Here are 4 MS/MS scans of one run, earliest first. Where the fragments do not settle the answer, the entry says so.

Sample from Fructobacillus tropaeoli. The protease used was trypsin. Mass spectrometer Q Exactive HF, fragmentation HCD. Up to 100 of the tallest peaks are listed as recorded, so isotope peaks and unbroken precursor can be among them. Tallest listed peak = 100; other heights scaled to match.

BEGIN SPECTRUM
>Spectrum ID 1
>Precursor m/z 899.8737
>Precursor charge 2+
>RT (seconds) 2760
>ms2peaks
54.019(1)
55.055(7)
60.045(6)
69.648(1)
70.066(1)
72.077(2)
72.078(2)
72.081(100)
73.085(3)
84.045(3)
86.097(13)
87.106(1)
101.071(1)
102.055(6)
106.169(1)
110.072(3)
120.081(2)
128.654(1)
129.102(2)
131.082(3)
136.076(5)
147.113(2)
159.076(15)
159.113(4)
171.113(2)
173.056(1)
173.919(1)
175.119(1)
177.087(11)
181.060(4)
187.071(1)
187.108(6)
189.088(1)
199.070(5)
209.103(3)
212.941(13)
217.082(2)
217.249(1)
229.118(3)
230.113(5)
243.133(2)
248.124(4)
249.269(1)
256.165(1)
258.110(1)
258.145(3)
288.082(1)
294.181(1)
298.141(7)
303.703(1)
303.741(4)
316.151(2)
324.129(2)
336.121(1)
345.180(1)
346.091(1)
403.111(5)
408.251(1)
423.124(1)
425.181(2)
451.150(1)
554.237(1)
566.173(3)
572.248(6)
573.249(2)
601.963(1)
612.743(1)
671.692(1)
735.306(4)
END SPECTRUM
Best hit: HADTFYGDDDVESVASA
Confidence in the match: 85%
Alternatives: something else 15%
Theoretical neutral mass: 1797.7330 Da
Peaks accounted for: 60.045 [Imm-S], 72.081 [Imm-V], 73.085 [Imm-V iso1], 84.045 [Imm-E-H2O], 102.055 [Imm-E], 110.072 [Imm-H], 120.081 [Imm-F], 136.076 [Imm-Y], 159.076 [y2-H2O], 159.113 [internal SV-CO], 171.113 [internal VA], 173.056 [internal GD], 177.087 [y2], 187.071 [internal AD], 187.108 [internal SV], 189.088 [internal DT-CO], 199.070 [internal DT-H2O], 209.103 [b2], 217.082 [internal DT], 229.118 [internal VE], 230.113 [y3-H2O], 248.124 [y3], 258.145 [internal SVA], 288.082 [internal GDD], 298.141 [internal VES-H2O], 316.151 [internal VES], 324.129 [b3], 336.121 [internal YGD], 403.111 [internal GDDD], 425.181 [b4], 554.237 [b5-H2O], 572.248 [b5], 573.249 [b5 iso1], 735.306 [b6]

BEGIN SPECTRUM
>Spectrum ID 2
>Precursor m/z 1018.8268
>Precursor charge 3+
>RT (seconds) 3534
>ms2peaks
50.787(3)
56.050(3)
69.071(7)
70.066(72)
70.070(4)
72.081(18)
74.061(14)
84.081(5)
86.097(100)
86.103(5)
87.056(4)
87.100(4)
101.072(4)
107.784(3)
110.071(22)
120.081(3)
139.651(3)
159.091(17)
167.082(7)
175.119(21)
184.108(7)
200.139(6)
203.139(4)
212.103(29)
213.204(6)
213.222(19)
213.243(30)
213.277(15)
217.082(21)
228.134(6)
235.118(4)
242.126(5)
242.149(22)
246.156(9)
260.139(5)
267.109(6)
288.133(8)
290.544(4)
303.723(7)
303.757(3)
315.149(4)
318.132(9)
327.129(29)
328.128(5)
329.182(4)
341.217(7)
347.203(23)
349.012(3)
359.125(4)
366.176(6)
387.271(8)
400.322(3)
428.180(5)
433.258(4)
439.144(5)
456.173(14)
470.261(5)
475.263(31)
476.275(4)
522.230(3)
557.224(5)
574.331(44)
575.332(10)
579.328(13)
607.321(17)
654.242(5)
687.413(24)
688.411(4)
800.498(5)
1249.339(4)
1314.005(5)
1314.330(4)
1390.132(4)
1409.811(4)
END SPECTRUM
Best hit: TDTWQVDHPFGADIPNDETNLIVQTAR as its M+1 isotope
Confidence in the match: 90%
Alternatives: none close
Theoretical neutral mass: 3052.4526 Da
Peaks accounted for: 70.066 [Imm-P], 72.081 [Imm-V], 74.061 [a1], 86.097 [Imm-L/I], 87.056 [Imm-N], 87.100 [Imm-L/I iso1], 101.072 [Imm-Q], 110.071 [Imm-H], 120.081 [Imm-F], 159.091 [Imm-W], 175.119 [y1], 184.108 [internal PN-CO], 200.139 [internal QV-CO], 212.103 [internal PN], 217.082 [b2], 228.134 [internal QV], 235.118 [internal HP], 246.156 [y2], 260.139 [internal TW-CO], 288.133 [internal TW], 318.132 [b3], 327.129 [internal PND], 329.182 [internal TNL], 341.217 [internal NLI], 347.203 [y3], 456.173 [internal PNDE], 475.263 [y4], 574.331 [y5], 575.332 [y5 iso1], 687.413 [y6], 688.411 [y6 iso1], 800.498 [y7]

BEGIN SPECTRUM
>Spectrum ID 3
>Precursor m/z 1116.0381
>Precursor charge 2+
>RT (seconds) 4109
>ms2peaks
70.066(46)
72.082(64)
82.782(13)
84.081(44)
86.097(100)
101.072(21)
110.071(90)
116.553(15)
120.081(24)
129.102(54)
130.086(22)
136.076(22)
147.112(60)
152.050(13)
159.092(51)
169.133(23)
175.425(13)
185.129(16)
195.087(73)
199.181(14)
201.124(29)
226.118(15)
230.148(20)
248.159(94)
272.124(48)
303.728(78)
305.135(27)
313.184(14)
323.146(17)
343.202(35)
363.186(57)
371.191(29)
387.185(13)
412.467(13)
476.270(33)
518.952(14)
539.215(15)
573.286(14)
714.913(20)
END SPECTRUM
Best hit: HGQSEWNALNLFNGWIDTK as its M+1 isotope
Confidence in the match: 85%
Alternatives: something else 15%
Theoretical neutral mass: 2229.0603 Da
Peaks accounted for: 84.081 [Imm-K-NH3], 86.097 [Imm-L/I], 101.072 [Imm-Q], 110.071 [Imm-H], 120.081 [Imm-F], 129.102 [y1-H2O], 130.086 [y1-NH3], 147.112 [y1], 159.092 [Imm-W], 185.129 [internal AL], 195.087 [b2], 230.148 [y2-H2O], 248.159 [y2], 305.135 [b3-H2O], 323.146 [b3], 363.186 [y3], 476.270 [y4], 539.215 [b5]

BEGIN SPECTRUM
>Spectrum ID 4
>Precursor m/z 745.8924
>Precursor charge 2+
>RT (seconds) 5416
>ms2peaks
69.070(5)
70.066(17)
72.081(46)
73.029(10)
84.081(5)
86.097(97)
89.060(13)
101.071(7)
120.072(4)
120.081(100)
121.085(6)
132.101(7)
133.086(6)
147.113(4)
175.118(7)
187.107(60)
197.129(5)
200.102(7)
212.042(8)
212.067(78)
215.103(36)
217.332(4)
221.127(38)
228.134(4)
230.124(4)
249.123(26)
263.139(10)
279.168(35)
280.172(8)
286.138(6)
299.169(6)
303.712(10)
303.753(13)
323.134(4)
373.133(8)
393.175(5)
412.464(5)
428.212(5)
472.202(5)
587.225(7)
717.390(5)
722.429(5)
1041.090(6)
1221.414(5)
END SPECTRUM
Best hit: DVADADLAQVITFL
Confidence in the match: 60%
Alternatives: something else 40%
Peaks accounted for: 72.081 [Imm-V], 86.097 [Imm-L/I], 101.071 [Imm-Q], 120.081 [Imm-F], 121.085 [Imm-F iso1], 132.101 [y1], 187.107 [a2], 200.102 [internal AQ], 215.103 [b2], 221.127 [internal TF-CO], 228.134 [internal QV], 249.123 [internal TF], 279.168 [y2], 280.172 [y2 iso1], 286.138 [b3], 299.169 [internal AQV], 373.133 [internal ADAD], 428.212 [internal DLAQ], 472.202 [b5], 587.225 [b6]